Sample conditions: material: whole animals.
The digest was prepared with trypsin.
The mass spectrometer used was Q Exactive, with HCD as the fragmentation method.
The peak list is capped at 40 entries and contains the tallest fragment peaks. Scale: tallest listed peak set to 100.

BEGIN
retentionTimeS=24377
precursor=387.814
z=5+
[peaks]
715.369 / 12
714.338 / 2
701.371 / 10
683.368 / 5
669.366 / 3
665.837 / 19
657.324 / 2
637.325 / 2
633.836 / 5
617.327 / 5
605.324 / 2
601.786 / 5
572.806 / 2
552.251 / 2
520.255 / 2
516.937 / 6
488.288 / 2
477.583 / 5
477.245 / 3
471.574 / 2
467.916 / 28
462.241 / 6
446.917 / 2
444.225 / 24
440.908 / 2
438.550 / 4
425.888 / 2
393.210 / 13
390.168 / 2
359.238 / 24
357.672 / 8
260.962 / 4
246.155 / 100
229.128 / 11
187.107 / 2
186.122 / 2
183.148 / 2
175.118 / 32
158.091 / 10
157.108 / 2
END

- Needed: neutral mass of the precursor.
  From (m/z − 1.00728) × 5 we get 1934.034 Da.

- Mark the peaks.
  y1 175.12, y2 246.16, y3 359.24, b4 488.29, b5 617.33, b9++ 572.81, b10++ 637.33, b11++ 665.84, b11+++ 444.23, b12++ 715.37, b12+++ 477.25, y1-H2O 157.11, y1-NH3 158.09, y2-NH3 229.13, b11-NH3++ 657.32, int M[Oxidation]IE 390.17, int PHRHEG 714.34

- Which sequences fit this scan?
  KVM[Oxidation]IEPHRHEGVFIAR (confidence 0.99)

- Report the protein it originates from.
  rRNA 2'-O-methyltransferase fibrillarin (TRIADDRAFT_64190, B3S5V8, Trichoplax adhaerens), residues 73 to 88.

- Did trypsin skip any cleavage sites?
  Yes, 2: after K1 and R8.

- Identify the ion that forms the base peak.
  The peak at m/z 246.155 comes from y2, that is, the last 2 residues (AR), charge 1+.

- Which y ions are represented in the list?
  y1, y2 and y3.